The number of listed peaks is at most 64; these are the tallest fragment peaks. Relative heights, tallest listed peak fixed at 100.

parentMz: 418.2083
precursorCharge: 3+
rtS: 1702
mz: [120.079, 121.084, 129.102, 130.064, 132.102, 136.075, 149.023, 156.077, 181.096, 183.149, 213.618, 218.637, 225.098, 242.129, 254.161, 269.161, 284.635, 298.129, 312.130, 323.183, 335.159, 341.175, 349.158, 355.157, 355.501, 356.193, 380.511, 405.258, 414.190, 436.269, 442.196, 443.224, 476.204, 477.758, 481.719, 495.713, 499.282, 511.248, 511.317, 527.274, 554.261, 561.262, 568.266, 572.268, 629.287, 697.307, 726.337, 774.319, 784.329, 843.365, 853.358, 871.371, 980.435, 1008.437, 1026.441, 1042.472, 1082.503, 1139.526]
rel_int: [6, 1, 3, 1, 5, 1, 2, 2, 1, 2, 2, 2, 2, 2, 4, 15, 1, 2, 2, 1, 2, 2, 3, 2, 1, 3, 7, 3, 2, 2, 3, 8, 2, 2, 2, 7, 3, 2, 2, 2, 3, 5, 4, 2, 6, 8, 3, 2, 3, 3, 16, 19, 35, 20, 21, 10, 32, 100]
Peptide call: GLPRCPGESSHI
Est. probability: 99%
Modifications: none
Intensity explained: 22%
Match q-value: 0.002
Protein match: Palmitoyl-protein thioesterase 1 (PPT1, P50897)
Species: Homo sapiens
Precursor neutral mass: 1251.603 Da
Annotated peaks: 132.102 is y(1) | 269.161 is y(2) | 312.130 is internal SSH | 341.175 is b(7)²⁺ | 356.193 is y(3) | 414.190 is internal RCPG | 443.224 is y(4) | 499.282 is a(5) | 527.274 is b(5) | 554.261 is y(5)-H2O | 561.262 is b(11)²⁺ | 572.268 is y(5) | 629.287 is y(6) | 726.337 is y(7) | 1082.503 is y(10)

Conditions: The sample is from Homo sapiens. The sample: strain: C1R.B*07:02; material: B-lymphoblastoid cells; genotype: transfected with HLA-B*07:02; treatment: uninfected; extract: HLA class I peptides immunopurified with W6/32 antibody; fraction: pool 3. The experiment did not involve protease digestion of the sample. Instrument of acquisition: Q Exactive.